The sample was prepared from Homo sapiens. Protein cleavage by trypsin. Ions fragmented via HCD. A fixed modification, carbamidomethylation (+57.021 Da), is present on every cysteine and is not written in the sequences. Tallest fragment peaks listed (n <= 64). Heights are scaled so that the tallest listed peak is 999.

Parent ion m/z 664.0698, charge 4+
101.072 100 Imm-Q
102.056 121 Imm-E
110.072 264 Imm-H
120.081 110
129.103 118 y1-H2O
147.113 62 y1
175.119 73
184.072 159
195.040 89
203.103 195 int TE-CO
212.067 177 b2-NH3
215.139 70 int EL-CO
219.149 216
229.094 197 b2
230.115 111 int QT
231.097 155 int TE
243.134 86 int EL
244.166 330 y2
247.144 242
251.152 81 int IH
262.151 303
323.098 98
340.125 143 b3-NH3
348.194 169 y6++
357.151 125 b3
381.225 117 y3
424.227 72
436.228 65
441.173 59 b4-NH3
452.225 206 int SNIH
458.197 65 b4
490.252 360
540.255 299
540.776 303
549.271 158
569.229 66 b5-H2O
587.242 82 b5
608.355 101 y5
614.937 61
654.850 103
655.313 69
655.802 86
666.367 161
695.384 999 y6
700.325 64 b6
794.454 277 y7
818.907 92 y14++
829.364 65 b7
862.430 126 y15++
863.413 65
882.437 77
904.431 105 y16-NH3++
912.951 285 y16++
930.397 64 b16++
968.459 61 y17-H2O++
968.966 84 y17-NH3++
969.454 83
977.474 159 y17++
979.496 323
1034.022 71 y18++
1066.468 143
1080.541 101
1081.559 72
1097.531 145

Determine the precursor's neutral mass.
The neutral mass is 2652.250 Da, from (m/z − 1.00728) × 4.

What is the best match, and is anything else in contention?
NNQTELETSNNRENNTVSNIHPK, 99%
Likely also present: FVTPSEPVAHSR, 2+, precursor 663.84. Ions: y1 (175.119) | b2 (247.144) | y2 (262.151) | y6 (666.367) | y8 (882.437) | y9 (979.496) | y10 (1080.541)